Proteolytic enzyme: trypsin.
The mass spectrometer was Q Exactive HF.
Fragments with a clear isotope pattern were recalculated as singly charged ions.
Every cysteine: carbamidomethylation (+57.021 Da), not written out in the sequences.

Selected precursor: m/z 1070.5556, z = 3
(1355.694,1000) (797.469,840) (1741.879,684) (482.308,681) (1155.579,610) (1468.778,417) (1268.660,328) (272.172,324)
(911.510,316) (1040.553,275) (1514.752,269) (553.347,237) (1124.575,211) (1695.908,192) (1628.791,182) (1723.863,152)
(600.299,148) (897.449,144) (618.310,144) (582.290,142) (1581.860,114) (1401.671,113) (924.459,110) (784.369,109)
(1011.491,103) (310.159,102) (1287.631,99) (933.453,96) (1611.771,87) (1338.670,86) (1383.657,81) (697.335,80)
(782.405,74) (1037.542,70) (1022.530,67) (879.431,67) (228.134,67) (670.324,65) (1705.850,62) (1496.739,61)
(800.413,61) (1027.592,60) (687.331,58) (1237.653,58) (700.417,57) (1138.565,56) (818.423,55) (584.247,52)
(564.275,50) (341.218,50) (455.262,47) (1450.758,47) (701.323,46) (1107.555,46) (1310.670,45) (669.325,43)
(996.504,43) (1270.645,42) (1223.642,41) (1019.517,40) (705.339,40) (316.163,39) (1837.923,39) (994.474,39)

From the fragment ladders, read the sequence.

The precursor's neutral mass is 3208.645 Da, given m/z 1070.5556 and charge 3+.

The y ladder begins at 19.018 (water plus a proton) and is read from the C-terminus:
y2 272.172: +253.154 = possibly P + R
y4 482.308: +210.136 = possibly L/I + P
y5 553.347: +71.039 = A
y6 700.417: +147.070 = F
y7 797.469: +97.052 = P
y8 911.510: +114.041 = N
y9 1040.553: +129.043 = E
y10 1155.579: +115.026 = D
y11 1268.660: +113.081 = L/I
y12 1355.694: +87.034 = S
y13 1468.778: +113.084 = L/I
y14 1581.860: +113.082 = L/I
y15 1695.908: +114.048 = N
Difference between MH+ and the last y ion: 1513.74 = residues left unassigned

The b ladder begins at 1.007 (a proton) and is read from the N-terminus:
b 618.310: +617.303 = residues left unassigned
b 705.339: +87.029 = S
b 818.423: +113.084 = L/I
b 933.453: +115.030 = D
b 1287.631: +354.178 = K(+226.08)
b 1401.671: +114.040 = N
b 1514.752: +113.081 = L/I
b 1628.791: +114.039 = N
b 1741.879: +113.088 = L/I

Putting the steps together: <617.303>SLDK[Biotin]NLNLLSLDENPFA<210.136><253.154>. This is not a full sequence. Any L could be I.

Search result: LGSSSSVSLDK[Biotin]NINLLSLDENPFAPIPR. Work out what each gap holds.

LGSSSSV accounts for the 617.303 gap (calc. 617.302).
PI accounts for the 210.136 gap (calc. 210.137).
PR accounts for the 253.154 gap (calc. 253.154).
Calculated mass 3208.644 Da; observed 3208.645 Da.

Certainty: fairly high
Peak identities:
y2 272.172
y4 482.308
y5 553.347
y6 700.417
y7 797.469
y8 911.510
y9 1040.553
y10 1155.579
y11 1268.660
y12 1355.694
y13 1468.778
y14 1581.860
y15 1695.908
b7 618.310
b8 705.339
b9 818.423
b10 933.453
b11 1287.631
b12 1401.671
b13 1514.752
b14 1628.791
b15 1741.879
y12-NH3 1338.670
y13-H2O 1450.758
b7-H2O 600.299
b8-H2O 687.331
b9-H2O 800.413
b12-H2O 1383.657
b13-H2O 1496.739
b14-NH3 1611.771
b15-H2O 1723.863
b16-NH3 1837.923
NI internal 228.134
PFA internal 316.163
INL internal 341.218
NINL internal 455.262
DK[Biotin]N internal 584.247
SLDK[Biotin] internal 670.324
LDK[Biotin]N internal 697.335